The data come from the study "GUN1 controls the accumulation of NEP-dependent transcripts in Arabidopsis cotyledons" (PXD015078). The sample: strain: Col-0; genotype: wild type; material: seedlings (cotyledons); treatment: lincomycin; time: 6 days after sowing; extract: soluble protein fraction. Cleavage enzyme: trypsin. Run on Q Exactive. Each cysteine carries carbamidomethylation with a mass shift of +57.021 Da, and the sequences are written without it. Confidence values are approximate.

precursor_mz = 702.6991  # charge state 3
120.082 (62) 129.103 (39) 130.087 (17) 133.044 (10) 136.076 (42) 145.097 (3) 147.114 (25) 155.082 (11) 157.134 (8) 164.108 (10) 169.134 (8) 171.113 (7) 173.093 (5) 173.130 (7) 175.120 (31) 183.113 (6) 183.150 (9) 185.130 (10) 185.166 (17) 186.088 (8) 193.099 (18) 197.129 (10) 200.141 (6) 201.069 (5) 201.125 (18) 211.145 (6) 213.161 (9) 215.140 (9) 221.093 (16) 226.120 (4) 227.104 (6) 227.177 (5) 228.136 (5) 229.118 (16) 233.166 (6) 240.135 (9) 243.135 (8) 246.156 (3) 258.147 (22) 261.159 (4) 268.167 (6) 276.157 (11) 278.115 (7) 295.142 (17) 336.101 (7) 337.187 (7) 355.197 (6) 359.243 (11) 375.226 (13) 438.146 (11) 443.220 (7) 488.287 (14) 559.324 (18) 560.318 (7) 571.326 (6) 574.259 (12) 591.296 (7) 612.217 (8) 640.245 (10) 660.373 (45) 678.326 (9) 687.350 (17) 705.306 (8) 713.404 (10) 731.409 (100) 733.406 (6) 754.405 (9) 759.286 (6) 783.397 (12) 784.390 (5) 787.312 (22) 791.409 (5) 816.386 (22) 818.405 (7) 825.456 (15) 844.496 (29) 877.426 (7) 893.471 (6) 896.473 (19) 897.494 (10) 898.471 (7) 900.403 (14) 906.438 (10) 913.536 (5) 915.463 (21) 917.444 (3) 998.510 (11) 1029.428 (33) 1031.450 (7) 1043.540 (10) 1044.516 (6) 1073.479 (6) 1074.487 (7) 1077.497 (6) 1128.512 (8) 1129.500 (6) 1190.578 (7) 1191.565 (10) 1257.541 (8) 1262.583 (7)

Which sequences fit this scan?
GYGCPGLSITANAIATAEIAR
Assignment confidence: 99%
Lower-ranked matches: nothing close

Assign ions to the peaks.
imm. C(cam) at 133.044, imm. Y at 136.076, y1 at 175.120, a2 at 193.099, b2 at 221.093, internal GLS-H2O at 240.135, y2 at 246.156, internal GLS at 258.147, internal PGL at 268.167, b3 at 278.115, internal PGLS at 355.197, y3 at 359.243, b4 at 438.146, y4 at 488.287, y5 at 559.324, y6 at 660.373, b7 at 705.306, y7-H2O at 713.404, y7 at 731.409, y8 at 844.496, b11 at 1077.497, b12 at 1191.565, b13 at 1262.583

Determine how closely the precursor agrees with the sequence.
Error +8.5 ppm vs. calculated m/z 702.6931.

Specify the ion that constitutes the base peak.
m/z 731.409 is assigned as y7, that is, the last 7 residues (ATAEIAR), charge 1+.

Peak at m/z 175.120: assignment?
Ion: y1. m/z: 175.120. Corresponds to the last residue (R), charge 1+.

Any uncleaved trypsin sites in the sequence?
No missed cleavages.